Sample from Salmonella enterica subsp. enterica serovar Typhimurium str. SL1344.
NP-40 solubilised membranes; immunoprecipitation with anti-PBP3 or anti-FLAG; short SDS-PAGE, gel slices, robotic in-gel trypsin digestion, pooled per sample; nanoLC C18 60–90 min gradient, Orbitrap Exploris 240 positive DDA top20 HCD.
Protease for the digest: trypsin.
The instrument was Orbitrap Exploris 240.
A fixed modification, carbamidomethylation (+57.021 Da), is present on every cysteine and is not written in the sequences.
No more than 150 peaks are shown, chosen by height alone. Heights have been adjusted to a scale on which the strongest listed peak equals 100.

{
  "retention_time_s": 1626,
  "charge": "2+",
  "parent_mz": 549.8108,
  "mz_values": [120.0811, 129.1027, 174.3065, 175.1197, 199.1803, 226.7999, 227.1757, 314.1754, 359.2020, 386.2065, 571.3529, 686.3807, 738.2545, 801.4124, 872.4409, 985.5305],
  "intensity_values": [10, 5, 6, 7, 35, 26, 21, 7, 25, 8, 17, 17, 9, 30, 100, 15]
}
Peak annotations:
| m/z | ion |
|---|---|
| 175.12 | y1 |
| 199.18 | a2 |
| 227.18 | b2 |
| 359.20 | y3 |
| 571.35 | y5 |
| 686.38 | y6 |
| 801.41 | y7 |
| 872.44 | y8 |
| 985.53 | y9 |
Candidate: LLADDLVPSR (confidence 99%)
Modified residues: none
Molecular formula: C48H83N13O16
Intensity explained: 79%
Bonds covered: 7 of 9
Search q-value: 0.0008